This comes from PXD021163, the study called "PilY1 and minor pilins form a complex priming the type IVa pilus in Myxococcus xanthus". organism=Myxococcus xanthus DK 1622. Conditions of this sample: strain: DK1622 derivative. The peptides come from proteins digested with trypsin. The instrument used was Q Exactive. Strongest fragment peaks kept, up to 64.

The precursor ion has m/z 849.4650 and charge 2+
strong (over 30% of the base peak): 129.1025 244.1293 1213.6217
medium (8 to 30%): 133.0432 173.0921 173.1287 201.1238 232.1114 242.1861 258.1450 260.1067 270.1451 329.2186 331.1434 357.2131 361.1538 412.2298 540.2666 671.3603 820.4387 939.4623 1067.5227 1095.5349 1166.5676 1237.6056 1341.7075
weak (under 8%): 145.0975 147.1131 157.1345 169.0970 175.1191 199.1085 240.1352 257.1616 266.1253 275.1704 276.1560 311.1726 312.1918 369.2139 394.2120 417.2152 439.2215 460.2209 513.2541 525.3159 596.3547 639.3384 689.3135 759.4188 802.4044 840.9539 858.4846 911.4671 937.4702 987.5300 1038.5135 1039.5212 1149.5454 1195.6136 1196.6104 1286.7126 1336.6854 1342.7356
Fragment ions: [(129.10, "y1-H2O+"), (145.10, "a2+"), (147.11, "y1+"), (173.09, "b2+"), (242.19, "LK internal"), (244.13, "b3+"), (257.16, "y2-H2O+"), (258.15, "y2-NH3+"), (266.13, "HQ internal"), (275.17, "y2+"), (329.22, "a4+"), (357.21, "b4+"), (412.23, "y3+"), (525.32, "y4+"), (596.35, "y5+"), (671.36, "y11++"), (689.31, "PEEVYA internal"), (759.42, "y6+"), (840.95, "p-NH3++"), (858.48, "y7+"), (987.53, "y8+"), (1195.61, "y10-H2O+"), (1196.61, "y10-NH3+"), (1213.62, "y10+"), (1286.71, "b12+"), (1341.71, "y11+")]
Candidate sequences:
* TAALKPEEVYALHQK: 99%
Precursor mass error: +0.4 ppm; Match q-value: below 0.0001; Protein: Uncharacterized protein (MXAN_6184, Q1CZ58); Residues: 170-184
Probable co-eluting peptide: TVC(+57.02)VAAGTSPNVTYEK (2+), giving b2+ 201.12, y2+ 276.16, b3+ 361.15, y3+ 439.22, b4+ 460.22, y4+ 540.27, y5+ 639.34, y9+ 1038.51, y10+ 1095.53, y11+ 1166.57, y12+ 1237.61